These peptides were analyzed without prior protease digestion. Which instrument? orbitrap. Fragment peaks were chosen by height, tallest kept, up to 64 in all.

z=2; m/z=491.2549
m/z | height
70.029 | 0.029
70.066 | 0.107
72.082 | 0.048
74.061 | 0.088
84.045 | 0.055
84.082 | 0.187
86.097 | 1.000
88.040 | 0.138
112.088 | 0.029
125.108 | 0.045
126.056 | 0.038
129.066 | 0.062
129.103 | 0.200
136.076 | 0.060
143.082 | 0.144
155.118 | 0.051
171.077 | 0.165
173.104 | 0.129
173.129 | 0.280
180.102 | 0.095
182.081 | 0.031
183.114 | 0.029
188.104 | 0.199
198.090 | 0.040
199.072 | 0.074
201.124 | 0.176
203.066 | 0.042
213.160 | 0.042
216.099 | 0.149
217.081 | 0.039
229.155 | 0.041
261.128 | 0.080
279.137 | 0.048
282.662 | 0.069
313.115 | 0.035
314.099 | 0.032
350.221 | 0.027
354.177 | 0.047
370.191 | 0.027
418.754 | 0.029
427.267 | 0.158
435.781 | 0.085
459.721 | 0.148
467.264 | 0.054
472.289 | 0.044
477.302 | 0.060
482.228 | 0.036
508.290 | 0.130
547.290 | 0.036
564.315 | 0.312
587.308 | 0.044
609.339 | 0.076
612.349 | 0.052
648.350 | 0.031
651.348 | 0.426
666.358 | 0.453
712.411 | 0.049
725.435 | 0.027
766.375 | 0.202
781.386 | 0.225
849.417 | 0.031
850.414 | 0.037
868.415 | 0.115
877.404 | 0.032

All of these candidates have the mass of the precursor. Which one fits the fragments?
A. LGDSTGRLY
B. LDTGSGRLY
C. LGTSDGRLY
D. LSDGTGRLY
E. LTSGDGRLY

(D)
Count of matched b and y ions: 4 for A, 3 for B, 3 for C, 7 for D and 3 for E.

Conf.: 99%
Marked peaks: 182.081 = y1 | 508.290 = y4 | 609.339 = y5 | 666.358 = y6 | 781.386 = y7 | 868.415 = y8 | 201.124 = b2 | 648.350 = y6-H2O | 850.414 = y8-H2O | 183.114 = b2-H2O | 173.129 = a2 | 198.090 = int GTG-H2O | 216.099 = int GTG | 74.061 = imm(T) | 86.097 = imm(L/I) | 88.040 = imm(D) | 112.088 = imm(R-NH3) | 136.076 = imm(Y)